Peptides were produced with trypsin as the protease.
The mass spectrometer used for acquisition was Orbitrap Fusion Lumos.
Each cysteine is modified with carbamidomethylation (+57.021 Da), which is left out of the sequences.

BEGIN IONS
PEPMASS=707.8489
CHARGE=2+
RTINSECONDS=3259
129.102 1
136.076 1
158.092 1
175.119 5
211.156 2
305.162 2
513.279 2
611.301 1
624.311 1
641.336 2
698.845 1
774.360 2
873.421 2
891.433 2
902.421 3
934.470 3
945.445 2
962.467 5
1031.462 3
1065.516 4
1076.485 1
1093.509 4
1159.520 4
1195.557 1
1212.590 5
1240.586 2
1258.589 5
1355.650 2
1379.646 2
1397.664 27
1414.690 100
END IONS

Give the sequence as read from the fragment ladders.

For precursor m/z 707.8489 and charge 2+: neutral mass 1413.683 Da.

y ladder, starting at 19.018 for water plus a proton, read from the C-terminus:
y1 175.119: +156.101 = R
y ion 611.301: +436.182 = an open gap
y ion 774.360: +163.059 = Y
y ion 902.421: +128.061 = Q
y ion 1031.462: +129.041 = E
y ion 1159.520: +128.058 = Q
y ion 1258.589: +99.069 = V
From the final y ion to the whole peptide (MH+): 156.10 = R

b series | from N-terminus | start H+ (1.007):
b ion 513.279: +512.272 = an open gap
b ion 641.336: +128.057 = Q
b ion 891.433: +250.097 = a gap that could be S + Y
b ion 962.467: +71.034 = A
b ion 1093.509: +131.042 = M
b ion 1240.586: +147.077 = F
Beyond the last b ion, up to the whole peptide (MH+, less water): 156.09 = R

Between the cleavages of b 891.433 and y 611.301, by the precursor mass: 87.04 = S

Matched to RVQEQYSAMFR, 1413.682 Da calc.

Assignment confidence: 99%
Explained peaks:
- y1, 175.119
- y5, 611.301
- y6, 774.360
- y7, 902.421
- y8, 1031.462
- y9, 1159.520
- y10, 1258.589
- b4, 513.279
- b5, 641.336
- b7, 891.433
- b8, 962.467
- b9, 1093.509
- b10, 1240.586
- y1-NH3, 158.092
- y2-NH3, 305.162
- b5-NH3, 624.311
- b7-H2O, 873.421
- b8-NH3, 945.445
- b9-NH3, 1076.485
- a8, 934.470
- a9, 1065.516
- a10, 1212.590
- p-H2O++, 698.845
- p, 1414.690
- Y immonium, 136.076